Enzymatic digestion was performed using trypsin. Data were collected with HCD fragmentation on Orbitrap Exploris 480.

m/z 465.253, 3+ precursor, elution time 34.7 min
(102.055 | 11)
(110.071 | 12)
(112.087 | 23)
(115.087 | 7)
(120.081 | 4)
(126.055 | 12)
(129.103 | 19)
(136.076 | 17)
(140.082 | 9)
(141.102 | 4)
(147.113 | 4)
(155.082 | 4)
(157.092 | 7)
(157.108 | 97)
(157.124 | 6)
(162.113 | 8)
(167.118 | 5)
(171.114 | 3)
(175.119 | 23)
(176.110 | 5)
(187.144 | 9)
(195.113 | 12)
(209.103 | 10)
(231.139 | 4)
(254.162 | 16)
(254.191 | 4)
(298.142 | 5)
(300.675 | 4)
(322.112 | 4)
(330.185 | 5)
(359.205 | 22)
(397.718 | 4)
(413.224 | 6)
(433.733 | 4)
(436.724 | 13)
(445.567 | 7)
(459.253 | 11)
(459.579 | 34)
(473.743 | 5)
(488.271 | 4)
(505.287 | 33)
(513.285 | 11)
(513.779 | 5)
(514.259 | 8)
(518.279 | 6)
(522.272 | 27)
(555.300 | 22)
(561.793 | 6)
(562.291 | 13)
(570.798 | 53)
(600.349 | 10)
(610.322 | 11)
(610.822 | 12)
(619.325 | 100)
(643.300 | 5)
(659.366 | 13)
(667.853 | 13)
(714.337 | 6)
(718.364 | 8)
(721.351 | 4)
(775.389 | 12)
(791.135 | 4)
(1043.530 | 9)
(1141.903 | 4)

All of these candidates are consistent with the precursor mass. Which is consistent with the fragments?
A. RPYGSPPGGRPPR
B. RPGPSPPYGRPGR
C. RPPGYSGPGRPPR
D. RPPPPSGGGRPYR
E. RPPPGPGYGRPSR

E (RPPPGPGYGRPSR). For the b and y ions, the match counts are 6 for A, 5 for B, 9 for C, 9 for D and 14 for E.

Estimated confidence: 99%
Interpreted peaks: 619.33 y12++ | 157.11 y1-H2O | 570.80 y11++ | 459.58 parent-NH3+++ | 505.29 b5 | 522.27 y10++ | 112.09 R-NH3 immonium | 175.12 y1 | 359.21 y3 | 555.30 y5-NH3 | 136.08 Y immonium | 254.16 b2 | 436.72 y8-NH3++ | 659.37 b7 | 562.29 y11-NH3++ | 610.82 b12++ isotope | 195.11 PP internal | 775.39 y7-NH3 | 610.32 b12++ | 459.25 parent-H2O+++ | 1043.53 y10 | 718.36 y6-NH3 | 561.79 y11-H2O++ | 518.28 b10++ | 473.74 y9++ | 176.11 b3++ | 330.19 b7++ | 167.12 PP-CO internal | 155.08 PG internal